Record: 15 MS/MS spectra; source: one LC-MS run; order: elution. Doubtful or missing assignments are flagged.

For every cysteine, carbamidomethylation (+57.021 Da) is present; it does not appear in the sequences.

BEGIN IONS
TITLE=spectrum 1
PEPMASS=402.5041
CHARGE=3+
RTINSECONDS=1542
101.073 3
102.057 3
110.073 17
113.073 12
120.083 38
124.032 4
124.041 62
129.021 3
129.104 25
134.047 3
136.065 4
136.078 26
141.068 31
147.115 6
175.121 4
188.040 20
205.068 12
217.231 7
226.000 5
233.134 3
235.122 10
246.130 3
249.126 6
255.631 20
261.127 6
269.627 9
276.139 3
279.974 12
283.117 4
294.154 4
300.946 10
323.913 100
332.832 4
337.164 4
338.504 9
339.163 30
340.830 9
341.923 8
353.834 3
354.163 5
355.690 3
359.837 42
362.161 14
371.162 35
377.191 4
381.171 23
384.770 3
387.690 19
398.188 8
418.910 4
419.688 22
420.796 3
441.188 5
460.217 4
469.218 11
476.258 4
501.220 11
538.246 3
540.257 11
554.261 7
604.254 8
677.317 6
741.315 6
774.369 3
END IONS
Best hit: GM(ox)YPHYM(diox)MK - 50% / GM(ox)YPHYMM(diox)K - 40%
The doubt is over which residue is modified.
Organism: Brochothrix thermosphacta
Observed mass: 1204.490 Da
Fragment assignments, assuming the first:
m/z 110.073: Imm-H
m/z 129.104: y1-H2O
m/z 136.078: Imm-Y
m/z 141.068: b2-CH4SO
m/z 147.115: y1
m/z 205.068: b2
m/z 261.127: y2-NH3
m/z 371.162: y5++
m/z 381.171: parent-CH4SO+++
m/z 419.688: y6++
m/z 441.188: y3
m/z 501.220: y7++
m/z 538.246: b5-CH4SO
m/z 604.254: y4
m/z 741.315: y5

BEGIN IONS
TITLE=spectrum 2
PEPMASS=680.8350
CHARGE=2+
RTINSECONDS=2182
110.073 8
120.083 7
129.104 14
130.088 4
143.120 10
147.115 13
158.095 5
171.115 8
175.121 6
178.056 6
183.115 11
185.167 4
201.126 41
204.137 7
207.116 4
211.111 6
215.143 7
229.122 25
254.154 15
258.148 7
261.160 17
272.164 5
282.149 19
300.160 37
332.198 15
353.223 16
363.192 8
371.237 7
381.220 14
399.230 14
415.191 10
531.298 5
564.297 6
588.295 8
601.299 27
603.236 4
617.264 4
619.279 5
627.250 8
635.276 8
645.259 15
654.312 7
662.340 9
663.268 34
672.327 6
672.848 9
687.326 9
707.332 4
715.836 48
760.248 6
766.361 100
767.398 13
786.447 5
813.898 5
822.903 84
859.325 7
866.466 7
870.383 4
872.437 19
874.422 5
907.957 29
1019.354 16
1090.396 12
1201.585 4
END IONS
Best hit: NAN(deam)GHVLMYANR - 75%
Observed mass: 1359.655 Da
Fragment assignments:
m/z 110.073: Imm-H
m/z 158.095: a2
m/z 175.121: y1
m/z 588.295: y10++
m/z 654.312: y5
m/z 672.327: parent-NH3++
m/z 767.398: y6
m/z 866.466: y7

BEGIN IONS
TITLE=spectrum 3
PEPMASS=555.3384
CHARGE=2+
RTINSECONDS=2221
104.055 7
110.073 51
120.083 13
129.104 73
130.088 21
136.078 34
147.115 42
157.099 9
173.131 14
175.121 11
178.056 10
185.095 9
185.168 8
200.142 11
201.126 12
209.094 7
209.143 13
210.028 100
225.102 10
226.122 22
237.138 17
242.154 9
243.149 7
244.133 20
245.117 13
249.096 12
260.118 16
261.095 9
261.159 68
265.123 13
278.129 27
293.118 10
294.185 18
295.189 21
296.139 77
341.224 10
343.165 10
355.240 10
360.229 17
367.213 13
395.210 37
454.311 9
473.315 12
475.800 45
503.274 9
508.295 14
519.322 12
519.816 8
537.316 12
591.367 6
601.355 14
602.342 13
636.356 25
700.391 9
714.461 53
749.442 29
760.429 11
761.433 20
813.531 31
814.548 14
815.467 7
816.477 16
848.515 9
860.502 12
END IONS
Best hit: ELHQKLVNK as its M+1 isotope - 95%
Monoisotopic mass: 1107.6400 Da
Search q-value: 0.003
Organism: Brochothrix thermosphacta
Observed mass: 1108.662 Da (M+1 peak)
Fragment assignments:
m/z 110.073: Imm-H
m/z 129.104: y1-H2O
m/z 130.088: y1-NH3
m/z 147.115: y1
m/z 243.149: y2-H2O
m/z 244.133: y2-NH3
m/z 261.159: y2
m/z 360.229: y3
m/z 473.315: y4
m/z 636.356: b5
m/z 749.442: b6
m/z 848.515: b7

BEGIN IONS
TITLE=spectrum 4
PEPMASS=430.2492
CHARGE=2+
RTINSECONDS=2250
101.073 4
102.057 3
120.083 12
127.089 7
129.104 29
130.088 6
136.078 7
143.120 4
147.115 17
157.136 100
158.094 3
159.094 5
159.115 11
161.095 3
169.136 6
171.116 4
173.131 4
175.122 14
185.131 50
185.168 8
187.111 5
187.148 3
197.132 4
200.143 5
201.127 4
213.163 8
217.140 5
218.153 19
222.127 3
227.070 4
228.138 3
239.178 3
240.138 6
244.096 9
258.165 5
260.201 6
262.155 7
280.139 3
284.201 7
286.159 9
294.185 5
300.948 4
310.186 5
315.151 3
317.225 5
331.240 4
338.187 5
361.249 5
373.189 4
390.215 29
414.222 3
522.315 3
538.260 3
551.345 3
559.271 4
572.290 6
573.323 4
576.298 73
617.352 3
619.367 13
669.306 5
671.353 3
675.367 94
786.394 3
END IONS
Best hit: AIVWQSR - 98%
Monoisotopic mass: 858.4712 Da
Observed mass: 858.484 Da
Fragment assignments:
m/z 101.073: Imm-Q
m/z 157.136: a2
m/z 158.094: y1-NH3
m/z 159.094: Imm-W
m/z 175.122: y1
m/z 185.131: b2
m/z 185.168: internal-IV-CO
m/z 213.163: internal-IV
m/z 258.165: internal-VW-CO
m/z 262.155: y2
m/z 280.139: y4-NH3++
m/z 284.201: b3
m/z 286.159: internal-VW
m/z 315.151: internal-WQ
m/z 338.187: y5++
m/z 373.189: y3-NH3
m/z 390.215: y3
m/z 414.222: internal-VWQ
m/z 559.271: y4-NH3
m/z 576.298: y4
m/z 675.367: y5

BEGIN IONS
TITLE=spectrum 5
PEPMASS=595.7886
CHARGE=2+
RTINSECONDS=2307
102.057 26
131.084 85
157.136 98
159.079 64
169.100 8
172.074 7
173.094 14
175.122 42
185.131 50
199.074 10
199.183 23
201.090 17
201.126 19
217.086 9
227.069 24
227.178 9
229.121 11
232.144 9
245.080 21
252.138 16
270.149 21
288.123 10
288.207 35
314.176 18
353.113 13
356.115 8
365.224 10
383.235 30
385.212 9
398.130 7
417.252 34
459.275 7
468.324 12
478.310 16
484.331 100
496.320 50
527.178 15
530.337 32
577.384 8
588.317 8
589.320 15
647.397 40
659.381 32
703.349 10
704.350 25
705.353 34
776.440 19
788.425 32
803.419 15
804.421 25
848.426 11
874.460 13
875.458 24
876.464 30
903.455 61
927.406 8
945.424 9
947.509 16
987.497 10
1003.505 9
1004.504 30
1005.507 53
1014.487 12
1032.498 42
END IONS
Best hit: SAEDEEIELR - 99%
Monoisotopic mass: 1189.5463 Da
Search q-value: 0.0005
Organism: Brochothrix thermosphacta
Observed mass: 1189.563 Da
Specificity: one end was not made by the enzyme
Fragment assignments:
m/z 102.057: Imm-E
m/z 131.084: a2
m/z 159.079: b2
m/z 175.122: y1
m/z 288.123: b3
m/z 288.207: y2
m/z 417.252: y3
m/z 530.337: y4
m/z 659.381: y5
m/z 788.425: y6
m/z 903.455: y7
m/z 1014.487: y8-H2O
m/z 1032.498: y8

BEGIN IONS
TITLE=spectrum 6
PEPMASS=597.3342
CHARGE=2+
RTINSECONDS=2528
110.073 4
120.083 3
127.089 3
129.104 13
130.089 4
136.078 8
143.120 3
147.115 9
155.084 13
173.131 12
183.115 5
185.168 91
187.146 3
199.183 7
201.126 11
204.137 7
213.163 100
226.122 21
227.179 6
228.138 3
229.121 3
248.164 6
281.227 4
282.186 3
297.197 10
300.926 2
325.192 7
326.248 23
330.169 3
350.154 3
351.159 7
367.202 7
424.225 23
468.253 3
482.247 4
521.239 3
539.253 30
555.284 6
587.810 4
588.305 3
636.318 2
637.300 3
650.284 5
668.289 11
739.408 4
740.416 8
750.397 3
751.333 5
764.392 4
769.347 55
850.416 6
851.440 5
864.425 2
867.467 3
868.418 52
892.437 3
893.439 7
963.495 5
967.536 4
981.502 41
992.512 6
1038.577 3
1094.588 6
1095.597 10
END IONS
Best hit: VLIVTEN(deam)GYGK - 99%
Monoisotopic mass: 1192.6340 Da
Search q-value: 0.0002
Organism: Brochothrix thermosphacta
Observed mass: 1192.654 Da
Fragment assignments:
m/z 129.104: y1-H2O
m/z 130.089: y1-NH3
m/z 136.078: Imm-Y
m/z 147.115: y1
m/z 173.131: internal-VT-CO
m/z 183.115: internal-VT-H2O
m/z 185.168: a2
m/z 199.183: internal-LI-CO
m/z 201.126: internal-VT
m/z 204.137: y2
m/z 213.163: b2
m/z 227.179: internal-LI
m/z 326.248: b3
m/z 330.169: internal-VTE
m/z 367.202: y3
m/z 424.225: y4
m/z 482.247: y9-H2O++
m/z 539.253: y5
m/z 650.284: y6-H2O
m/z 751.333: y7-H2O
m/z 769.347: y7
m/z 868.418: y8
m/z 963.495: y9-H2O
m/z 981.502: y9
m/z 1094.588: y10

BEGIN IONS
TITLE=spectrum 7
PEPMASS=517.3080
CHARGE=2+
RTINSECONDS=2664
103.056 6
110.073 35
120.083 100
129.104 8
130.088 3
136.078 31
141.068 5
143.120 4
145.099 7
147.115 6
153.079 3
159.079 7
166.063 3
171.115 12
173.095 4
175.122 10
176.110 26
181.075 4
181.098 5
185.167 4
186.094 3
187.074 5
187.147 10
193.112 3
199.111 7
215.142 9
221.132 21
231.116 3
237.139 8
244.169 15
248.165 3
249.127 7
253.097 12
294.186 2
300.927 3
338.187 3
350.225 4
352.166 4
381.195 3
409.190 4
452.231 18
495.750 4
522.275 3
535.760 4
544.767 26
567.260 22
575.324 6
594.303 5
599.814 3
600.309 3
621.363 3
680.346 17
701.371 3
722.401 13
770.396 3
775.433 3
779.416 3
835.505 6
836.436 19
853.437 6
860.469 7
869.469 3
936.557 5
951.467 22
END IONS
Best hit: PTLTYTLPK - 85%
Monoisotopic mass: 1032.5855 Da
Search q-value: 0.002
Observed mass: 1032.601 Da
Specificity: one end was not made by the enzyme
Fragment assignments:
m/z 129.104: y1-H2O
m/z 130.088: y1-NH3
m/z 136.078: Imm-Y
m/z 147.115: y1
m/z 171.115: a2
m/z 181.098: b2-H2O
m/z 199.111: b2
m/z 244.169: y2
m/z 294.186: b3-H2O
m/z 621.363: y5
m/z 835.505: y7
m/z 936.557: y8

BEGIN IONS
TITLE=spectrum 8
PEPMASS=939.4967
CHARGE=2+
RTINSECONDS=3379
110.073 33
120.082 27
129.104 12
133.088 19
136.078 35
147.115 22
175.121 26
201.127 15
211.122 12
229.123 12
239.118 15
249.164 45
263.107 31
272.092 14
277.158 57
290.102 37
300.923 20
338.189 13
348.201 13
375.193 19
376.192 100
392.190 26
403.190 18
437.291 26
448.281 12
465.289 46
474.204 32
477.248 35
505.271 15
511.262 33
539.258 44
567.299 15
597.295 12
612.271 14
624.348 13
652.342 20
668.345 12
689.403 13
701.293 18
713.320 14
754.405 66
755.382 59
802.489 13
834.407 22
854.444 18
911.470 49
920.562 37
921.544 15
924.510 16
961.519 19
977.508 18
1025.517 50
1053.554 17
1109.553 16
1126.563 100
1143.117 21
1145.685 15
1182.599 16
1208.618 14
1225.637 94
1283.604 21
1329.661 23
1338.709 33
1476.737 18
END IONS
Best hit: FDLYIVTNGVSTTQYR as its M+1 isotope - 99%
Monoisotopic mass: 1875.9367 Da
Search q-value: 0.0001
Organism: Brochothrix thermosphacta
Observed mass: 1876.979 Da (M+1 peak)
Fragment assignments:
m/z 120.082: Imm-F
m/z 136.078: Imm-Y
m/z 175.121: y1
m/z 201.127: internal-VT
m/z 229.123: internal-DL
m/z 249.164: internal-LY-CO
m/z 263.107: b2
m/z 277.158: internal-LY
m/z 338.189: y2
m/z 348.201: a3
m/z 376.192: b3
m/z 392.190: internal-DLY
m/z 505.271: internal-DLYI
m/z 511.262: a4
m/z 539.258: b4
m/z 567.299: y4
m/z 624.348: a5
m/z 652.342: b5
m/z 668.345: y5
m/z 755.382: y6
m/z 854.444: y7
m/z 911.470: y8
m/z 1025.517: y9
m/z 1126.563: y10
m/z 1208.618: y11-NH3
m/z 1225.637: y11
m/z 1338.709: y12

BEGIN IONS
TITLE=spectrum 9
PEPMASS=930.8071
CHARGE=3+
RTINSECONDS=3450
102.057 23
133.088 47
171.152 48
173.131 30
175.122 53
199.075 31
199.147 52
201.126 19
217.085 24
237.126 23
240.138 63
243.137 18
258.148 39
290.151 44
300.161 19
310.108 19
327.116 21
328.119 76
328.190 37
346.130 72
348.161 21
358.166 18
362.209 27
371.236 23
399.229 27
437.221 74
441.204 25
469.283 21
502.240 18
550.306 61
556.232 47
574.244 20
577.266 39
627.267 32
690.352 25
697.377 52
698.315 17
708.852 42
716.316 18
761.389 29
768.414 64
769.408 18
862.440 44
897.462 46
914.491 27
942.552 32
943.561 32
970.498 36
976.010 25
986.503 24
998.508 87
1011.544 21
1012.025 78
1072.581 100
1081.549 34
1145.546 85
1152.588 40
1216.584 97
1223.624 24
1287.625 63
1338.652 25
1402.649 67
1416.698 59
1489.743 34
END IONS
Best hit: VVEAPAGFEITATSPSCPITAIADESR as its M+1 isotope - 90%
Monoisotopic mass: 2788.3589 Da
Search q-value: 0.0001
Organism: Brochothrix thermosphacta
Observed mass: 2789.399 Da (M+1 peak)
Fragment assignments:
m/z 102.057: Imm-E
m/z 171.152: a2
m/z 175.122: y1
m/z 199.147: b2
m/z 240.138: internal-APA
m/z 300.161: internal-VEA
m/z 328.190: b3
m/z 371.236: a4
m/z 399.229: b4
m/z 502.240: internal-PAGFE
m/z 577.266: y5
m/z 690.352: y6
m/z 708.852: y13++
m/z 761.389: y7
m/z 862.440: y8
m/z 1072.581: y10
m/z 1287.625: y25-NH3++
m/z 1416.698: y13

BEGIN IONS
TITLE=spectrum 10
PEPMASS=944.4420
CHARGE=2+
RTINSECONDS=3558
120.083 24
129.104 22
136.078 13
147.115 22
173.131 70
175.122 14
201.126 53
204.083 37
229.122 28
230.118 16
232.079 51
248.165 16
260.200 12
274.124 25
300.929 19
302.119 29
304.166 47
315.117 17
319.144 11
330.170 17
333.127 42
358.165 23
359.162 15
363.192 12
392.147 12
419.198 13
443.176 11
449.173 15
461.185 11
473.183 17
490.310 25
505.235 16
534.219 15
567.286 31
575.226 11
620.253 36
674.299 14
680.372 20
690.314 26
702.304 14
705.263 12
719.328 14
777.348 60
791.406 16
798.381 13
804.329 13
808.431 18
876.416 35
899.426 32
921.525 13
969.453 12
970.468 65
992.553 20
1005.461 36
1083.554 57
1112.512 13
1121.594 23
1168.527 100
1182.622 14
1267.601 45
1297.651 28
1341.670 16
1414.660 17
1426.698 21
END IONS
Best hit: no reliable match
Observed mass: 1886.869 Da

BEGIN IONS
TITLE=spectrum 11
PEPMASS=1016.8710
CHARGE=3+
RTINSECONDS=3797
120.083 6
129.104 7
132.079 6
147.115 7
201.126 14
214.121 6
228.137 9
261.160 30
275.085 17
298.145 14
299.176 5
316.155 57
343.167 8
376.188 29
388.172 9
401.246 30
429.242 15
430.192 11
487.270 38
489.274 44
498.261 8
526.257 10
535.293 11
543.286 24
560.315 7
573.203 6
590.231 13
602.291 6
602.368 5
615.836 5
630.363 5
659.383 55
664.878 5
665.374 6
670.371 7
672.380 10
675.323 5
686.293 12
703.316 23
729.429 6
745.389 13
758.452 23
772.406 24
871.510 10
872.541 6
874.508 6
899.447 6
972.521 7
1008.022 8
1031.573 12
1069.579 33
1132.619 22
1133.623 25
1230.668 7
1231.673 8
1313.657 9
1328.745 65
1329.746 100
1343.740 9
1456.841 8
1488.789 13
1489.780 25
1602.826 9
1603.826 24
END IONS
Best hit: VNIGAALIHDPEIIFMDEPTVGIDPQSR as its M+1 isotope - 90%
Monoisotopic mass: 3046.5434 Da
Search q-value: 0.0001
Observed mass: 3047.591 Da (M+1 peak)
Fragment assignments:
m/z 120.083: Imm-F
m/z 214.121: b2
m/z 487.270: y4
m/z 535.293: y10++
m/z 602.291: y5
m/z 615.836: b12++
m/z 672.380: b13++
m/z 772.406: y7
m/z 972.521: y9
m/z 1069.579: y10
m/z 1230.668: b12
m/z 1231.673: b12 13C
m/z 1313.657: y12
m/z 1343.740: b13
m/z 1456.841: b14

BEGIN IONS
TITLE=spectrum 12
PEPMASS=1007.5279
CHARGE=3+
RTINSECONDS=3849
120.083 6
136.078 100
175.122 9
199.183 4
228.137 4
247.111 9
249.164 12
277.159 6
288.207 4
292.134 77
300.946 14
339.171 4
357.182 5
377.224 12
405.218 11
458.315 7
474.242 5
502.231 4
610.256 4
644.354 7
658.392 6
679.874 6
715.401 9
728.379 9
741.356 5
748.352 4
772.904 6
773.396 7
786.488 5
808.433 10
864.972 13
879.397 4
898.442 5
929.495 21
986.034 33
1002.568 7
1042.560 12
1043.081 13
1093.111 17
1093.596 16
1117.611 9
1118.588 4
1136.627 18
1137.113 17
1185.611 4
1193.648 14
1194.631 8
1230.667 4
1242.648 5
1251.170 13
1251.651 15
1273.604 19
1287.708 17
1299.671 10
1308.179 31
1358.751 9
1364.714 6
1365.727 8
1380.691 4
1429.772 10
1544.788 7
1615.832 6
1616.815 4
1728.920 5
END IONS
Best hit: GAYLNDNSTLLELADAAGLDSEKAEAVLR as its M+1 isotope - 99%
Monoisotopic mass: 3018.5146 Da
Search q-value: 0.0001
Organism: Brochothrix thermosphacta
Observed mass: 3019.562 Da (M+1 peak)
Fragment assignments:
m/z 136.078: Imm-Y
m/z 175.122: y1
m/z 228.137: internal-LN
m/z 249.164: internal-YL-CO
m/z 277.159: internal-YL
m/z 288.207: y2
m/z 292.134: b3
m/z 357.182: internal-AGLD
m/z 377.224: a4
m/z 405.218: b4
m/z 458.315: y4
m/z 502.231: b5-NH3
m/z 644.354: y12++
m/z 658.392: y6
m/z 679.874: y13++
m/z 715.401: y14++
m/z 772.904: y15++
m/z 786.488: y7
m/z 808.433: y16++
m/z 864.972: y17++
m/z 929.495: y18++
m/z 986.034: y19++
m/z 1002.568: y9
m/z 1042.560: y20++
m/z 1093.111: y21++
m/z 1117.611: y10
m/z 1136.627: y22++
m/z 1193.648: y23++
m/z 1230.667: y11
m/z 1242.648: y24-NH3++
m/z 1251.170: y24++
m/z 1273.604: b12-H2O
m/z 1287.708: y12
m/z 1299.671: y25-NH3++
m/z 1308.179: y25++
m/z 1358.751: y13
m/z 1364.714: y26++
m/z 1429.772: y14
m/z 1544.788: y15
m/z 1615.832: y16
m/z 1728.920: y17

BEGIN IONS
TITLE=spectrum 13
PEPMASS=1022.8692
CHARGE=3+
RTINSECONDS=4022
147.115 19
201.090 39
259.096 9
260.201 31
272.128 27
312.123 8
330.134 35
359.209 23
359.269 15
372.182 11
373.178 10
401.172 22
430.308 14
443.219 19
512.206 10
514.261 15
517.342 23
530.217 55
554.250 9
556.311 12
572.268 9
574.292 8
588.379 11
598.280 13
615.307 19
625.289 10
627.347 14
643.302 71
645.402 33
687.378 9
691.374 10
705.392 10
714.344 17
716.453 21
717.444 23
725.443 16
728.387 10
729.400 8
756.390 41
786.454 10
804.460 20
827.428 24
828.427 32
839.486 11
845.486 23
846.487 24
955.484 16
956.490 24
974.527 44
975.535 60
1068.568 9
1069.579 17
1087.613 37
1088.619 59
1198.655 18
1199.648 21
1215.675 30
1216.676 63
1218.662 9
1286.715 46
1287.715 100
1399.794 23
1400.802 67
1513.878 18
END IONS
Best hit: ILPEEDMPYLPDGTPVDVMLNPLGVPSR as its M+2 isotope - 45%
Observed mass: 3065.586 Da (M+2 peak)
Fragment assignments:
m/z 359.209: y3
m/z 725.443: y7
m/z 839.486: y8

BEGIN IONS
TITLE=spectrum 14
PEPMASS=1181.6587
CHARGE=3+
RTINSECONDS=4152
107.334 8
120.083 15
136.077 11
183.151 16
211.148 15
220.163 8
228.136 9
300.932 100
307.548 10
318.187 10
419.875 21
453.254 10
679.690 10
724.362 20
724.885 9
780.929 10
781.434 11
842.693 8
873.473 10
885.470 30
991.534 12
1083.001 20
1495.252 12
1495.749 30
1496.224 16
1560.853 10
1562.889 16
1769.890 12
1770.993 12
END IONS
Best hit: LNQDETVHGILVQLPLPTGIDSDLVLDAIDPTK as its M+3 isotope - 60%
Observed mass: 3541.954 Da (M+3 peak)
Fragment assignments:
m/z 228.136: b2
m/z 780.929: b14++
m/z 781.434: b14++ 13C
m/z 885.470: y17++
m/z 1560.853: b14
m/z 1770.993: b16

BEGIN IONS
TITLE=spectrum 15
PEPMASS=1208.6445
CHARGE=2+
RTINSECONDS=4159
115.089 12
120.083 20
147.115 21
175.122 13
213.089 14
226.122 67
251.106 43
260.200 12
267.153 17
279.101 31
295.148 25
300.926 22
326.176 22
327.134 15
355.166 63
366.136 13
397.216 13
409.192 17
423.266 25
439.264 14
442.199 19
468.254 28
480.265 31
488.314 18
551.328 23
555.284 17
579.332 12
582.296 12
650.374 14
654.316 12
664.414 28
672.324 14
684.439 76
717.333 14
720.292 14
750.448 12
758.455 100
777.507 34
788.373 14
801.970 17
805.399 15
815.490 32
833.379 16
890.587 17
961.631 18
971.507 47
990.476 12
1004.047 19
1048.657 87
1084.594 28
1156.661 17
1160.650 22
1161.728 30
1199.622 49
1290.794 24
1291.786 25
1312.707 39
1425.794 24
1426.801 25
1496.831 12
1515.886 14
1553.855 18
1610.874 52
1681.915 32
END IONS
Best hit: FFNPDLAGGALLDIGTYAVSFAR as its M+1 isotope - 99%
Monoisotopic mass: 2414.2270 Da
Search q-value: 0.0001
Observed mass: 2415.274 Da (M+1 peak)
Fragment assignments:
m/z 120.083: Imm-F
m/z 175.122: y1
m/z 267.153: a2
m/z 295.148: b2
m/z 326.176: internal-PDL
m/z 327.134: internal-NPD
m/z 397.216: internal-PDLA
m/z 409.192: b3
m/z 480.265: y4
m/z 579.332: y5
m/z 650.374: y6
m/z 717.333: b6-NH3
m/z 788.373: b7-NH3
m/z 805.399: b7
m/z 971.507: y9
m/z 990.476: b10
m/z 1004.047: y20++
m/z 1084.594: y10
m/z 1199.622: y11
m/z 1312.707: y12
m/z 1425.794: y13
m/z 1426.801: y13 13C
m/z 1496.831: y14
m/z 1553.855: y15
m/z 1610.874: y16
m/z 1681.915: y17

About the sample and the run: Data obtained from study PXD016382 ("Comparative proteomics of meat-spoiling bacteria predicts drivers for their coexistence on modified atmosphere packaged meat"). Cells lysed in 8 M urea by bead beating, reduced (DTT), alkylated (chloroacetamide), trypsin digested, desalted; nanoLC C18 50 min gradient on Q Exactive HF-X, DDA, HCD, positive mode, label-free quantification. Protein digestion was performed with trypsin. Acquired on Q Exactive HF-X with HCD.